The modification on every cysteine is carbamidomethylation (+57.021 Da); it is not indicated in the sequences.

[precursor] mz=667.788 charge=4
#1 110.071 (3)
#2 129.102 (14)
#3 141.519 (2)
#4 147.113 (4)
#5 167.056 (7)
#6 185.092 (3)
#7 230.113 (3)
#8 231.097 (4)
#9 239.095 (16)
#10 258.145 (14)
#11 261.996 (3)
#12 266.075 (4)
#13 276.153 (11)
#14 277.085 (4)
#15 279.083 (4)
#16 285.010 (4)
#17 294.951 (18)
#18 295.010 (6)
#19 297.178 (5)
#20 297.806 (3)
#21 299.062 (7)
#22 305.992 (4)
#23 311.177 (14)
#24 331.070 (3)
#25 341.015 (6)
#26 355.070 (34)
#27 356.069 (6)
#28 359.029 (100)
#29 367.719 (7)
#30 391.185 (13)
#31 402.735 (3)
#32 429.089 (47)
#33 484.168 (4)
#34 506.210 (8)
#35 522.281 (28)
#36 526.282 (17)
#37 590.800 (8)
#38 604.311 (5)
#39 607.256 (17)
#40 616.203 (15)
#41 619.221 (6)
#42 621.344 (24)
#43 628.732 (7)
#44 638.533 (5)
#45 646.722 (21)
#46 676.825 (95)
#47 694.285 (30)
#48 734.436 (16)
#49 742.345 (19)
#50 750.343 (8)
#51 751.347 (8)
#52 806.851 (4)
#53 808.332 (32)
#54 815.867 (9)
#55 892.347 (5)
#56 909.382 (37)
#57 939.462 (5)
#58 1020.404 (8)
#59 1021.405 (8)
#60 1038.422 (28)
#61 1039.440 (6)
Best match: KQQHVISTEEGDM[+15.9949]METNSTDDEK, probability 70%; else KQQHVISTEEGDMM[+15.9949]ETNSTDDEK, probability 30%
Protein: Histone deacetylase complex subunit SAP130 (SAP130, Q9H0E3) | Observed mass: 2667.123 Da
Matched peaks, taking the likeliest candidate: H immonium at 110.07; y1-18 at 129.10; y1 at 147.11; internal-TE at 231.10; y2-18 at 258.15; y2 at 276.15; internal-M[+15.9949]M at 279.08; b5^2 at 311.18; b6^2 at 367.72; y3 at 391.19; y4 at 506.21; b4 at 522.28; b9^2 at 526.28; b10^2 at 590.80; b5-17 at 604.31; y5 at 607.26; b5 at 621.34; b12^2 at 676.83; y6 at 694.29; b6 at 734.44; b13^2 at 750.34; b14-18^2 at 806.85; y7 at 808.33; b14^2 at 815.87; y8-17 at 892.35; y8 at 909.38; y9-18 at 1020.40; y9-17 at 1021.41; y9 at 1038.42

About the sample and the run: The sample derives from Homo sapiens. The protease used was trypsin. Fragmentation by HCD.